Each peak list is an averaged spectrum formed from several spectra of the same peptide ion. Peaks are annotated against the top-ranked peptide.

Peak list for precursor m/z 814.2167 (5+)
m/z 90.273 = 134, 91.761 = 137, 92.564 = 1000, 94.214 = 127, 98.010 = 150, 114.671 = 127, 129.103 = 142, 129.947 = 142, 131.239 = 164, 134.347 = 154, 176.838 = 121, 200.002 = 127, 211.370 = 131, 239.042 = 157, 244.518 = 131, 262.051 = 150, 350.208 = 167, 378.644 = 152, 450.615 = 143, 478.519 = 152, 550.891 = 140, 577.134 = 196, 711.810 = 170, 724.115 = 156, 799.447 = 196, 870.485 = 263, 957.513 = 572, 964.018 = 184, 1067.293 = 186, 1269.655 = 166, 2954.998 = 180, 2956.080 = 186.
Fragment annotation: [(957.51, "y(8)"), (799.45, "b(8)"), (870.49, "b(9) +A")]
Match: KIIVAC(+57.02)GGAVATSTMAAEEIKELC(+57.02)QNHNIPVELIQCR, low, 60% / another sequence or form, low, 40%

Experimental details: Origin (species): Escherichia coli. Ion dissociation was performed by HCD.